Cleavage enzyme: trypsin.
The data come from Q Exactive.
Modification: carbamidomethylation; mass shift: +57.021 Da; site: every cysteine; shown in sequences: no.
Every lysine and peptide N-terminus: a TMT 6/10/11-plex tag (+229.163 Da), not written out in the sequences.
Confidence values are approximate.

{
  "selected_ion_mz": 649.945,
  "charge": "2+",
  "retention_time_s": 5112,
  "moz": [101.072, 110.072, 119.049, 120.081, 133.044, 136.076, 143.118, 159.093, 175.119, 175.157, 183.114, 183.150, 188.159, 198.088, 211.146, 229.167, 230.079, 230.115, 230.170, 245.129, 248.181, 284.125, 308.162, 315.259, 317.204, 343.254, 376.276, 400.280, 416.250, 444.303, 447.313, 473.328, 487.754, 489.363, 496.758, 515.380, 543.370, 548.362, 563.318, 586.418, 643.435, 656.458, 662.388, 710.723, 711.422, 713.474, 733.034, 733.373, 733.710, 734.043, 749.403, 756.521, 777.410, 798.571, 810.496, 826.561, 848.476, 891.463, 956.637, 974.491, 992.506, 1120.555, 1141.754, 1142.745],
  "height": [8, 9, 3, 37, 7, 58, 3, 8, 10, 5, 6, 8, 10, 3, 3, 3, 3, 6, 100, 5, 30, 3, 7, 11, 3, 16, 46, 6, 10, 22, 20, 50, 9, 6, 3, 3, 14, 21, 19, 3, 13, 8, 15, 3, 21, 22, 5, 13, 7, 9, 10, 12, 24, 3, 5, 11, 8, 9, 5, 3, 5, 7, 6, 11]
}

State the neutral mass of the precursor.
Subtract 1.00728 from the m/z and multiply the result by 2: 1297.875 Da.

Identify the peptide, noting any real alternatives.
LTVLGLPK
Estimated confidence: 99%

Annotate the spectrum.
cleaved tag (230.170) | a1 (315.259) | b1 (343.254) | y1 (376.276) | b2 (444.303) | y2 (473.328) | a3 (515.380) | b3 (543.370) | y3 (586.418) | y4 (643.435) | b4 (656.458) | b5 (713.474) | y5 (756.521) | a6 (798.571) | b6 (826.561) | y7 (956.637)

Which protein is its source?
Ig lambda variable (A0A291NHA2), residues 132 to 139; it is shared, with other genes numbering 12.

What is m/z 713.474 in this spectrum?
The identity of the m/z 713.474 peak is b5: the first 5 residues (LTVLG), charge 1+.